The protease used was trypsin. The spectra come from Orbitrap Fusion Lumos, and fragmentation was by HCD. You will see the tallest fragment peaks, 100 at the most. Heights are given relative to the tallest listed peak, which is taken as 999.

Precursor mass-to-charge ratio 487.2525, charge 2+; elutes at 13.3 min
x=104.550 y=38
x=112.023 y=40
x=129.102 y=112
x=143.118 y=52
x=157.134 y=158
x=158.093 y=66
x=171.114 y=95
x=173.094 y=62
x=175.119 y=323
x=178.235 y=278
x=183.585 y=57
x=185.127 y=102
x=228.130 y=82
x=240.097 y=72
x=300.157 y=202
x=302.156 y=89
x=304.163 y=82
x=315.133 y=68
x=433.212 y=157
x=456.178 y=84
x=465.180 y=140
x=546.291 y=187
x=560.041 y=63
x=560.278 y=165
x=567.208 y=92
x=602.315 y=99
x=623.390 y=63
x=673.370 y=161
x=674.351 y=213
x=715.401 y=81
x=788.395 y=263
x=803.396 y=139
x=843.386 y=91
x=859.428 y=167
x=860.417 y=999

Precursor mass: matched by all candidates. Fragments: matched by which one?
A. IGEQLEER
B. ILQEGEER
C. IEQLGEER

Answer: A

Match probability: 0.99
Peak labels:
143.118	a2
158.093	y1-NH3
171.114	b2
175.119	y1
300.157	b3
304.163	y2
315.133	internal GEQ
433.212	y3
546.291	y4
674.351	y5
803.396	y6
843.386	y7-NH3
860.417	y7